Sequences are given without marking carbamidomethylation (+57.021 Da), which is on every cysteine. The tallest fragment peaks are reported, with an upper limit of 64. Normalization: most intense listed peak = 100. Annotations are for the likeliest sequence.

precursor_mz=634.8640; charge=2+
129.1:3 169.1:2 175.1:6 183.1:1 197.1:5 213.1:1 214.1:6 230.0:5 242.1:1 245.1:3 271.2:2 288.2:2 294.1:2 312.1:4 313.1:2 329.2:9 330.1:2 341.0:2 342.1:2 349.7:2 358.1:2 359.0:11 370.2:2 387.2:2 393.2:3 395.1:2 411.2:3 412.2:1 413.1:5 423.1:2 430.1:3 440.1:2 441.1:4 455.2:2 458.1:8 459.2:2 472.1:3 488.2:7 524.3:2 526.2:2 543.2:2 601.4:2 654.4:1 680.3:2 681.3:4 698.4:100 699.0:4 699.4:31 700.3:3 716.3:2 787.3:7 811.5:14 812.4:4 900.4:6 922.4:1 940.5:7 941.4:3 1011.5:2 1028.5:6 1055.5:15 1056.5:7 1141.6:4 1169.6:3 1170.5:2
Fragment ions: y1 (175.1); y2 (288.2); y3 (387.2); y4 (488.2); y5 (601.4); y6 (698.4); y6++ (349.7); y7 (811.5); y8 (940.5); y9 (1055.5); y10 (1169.6); b2 (214.1); b3 (329.2); b4 (458.1); y6-NH3 (681.3); b2-NH3 (197.1); b3-NH3 (312.1); b4-H2O (440.1); b4-NH3 (441.1); a4 (430.1); b4 isotope (459.2); y7 isotope (812.4); y8 isotope (941.4); y9 isotope (1056.5); y10 isotope (1170.5)
Leading candidate: VNDEIPITVIR - 99%
Modifications: none
Elemental formula: C56H97N15O18
Calculated monoisotopic mass: 1267.7136 Da
Share of listed intensity explained: 62%
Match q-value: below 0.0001
Source protein: Calcium-translocating P-type ATPase, PMCA-type (Tery_4809, Q10VG7)
Residues: 109-119

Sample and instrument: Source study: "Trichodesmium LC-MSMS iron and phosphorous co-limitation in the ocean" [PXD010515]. Organism of origin: Trichodesmium erythraeum IMS101. Digested with trypsin. The experiment used Orbitrap Fusion as its mass spectrometer. Expect fragment mass errors of up to 0.5 m/z.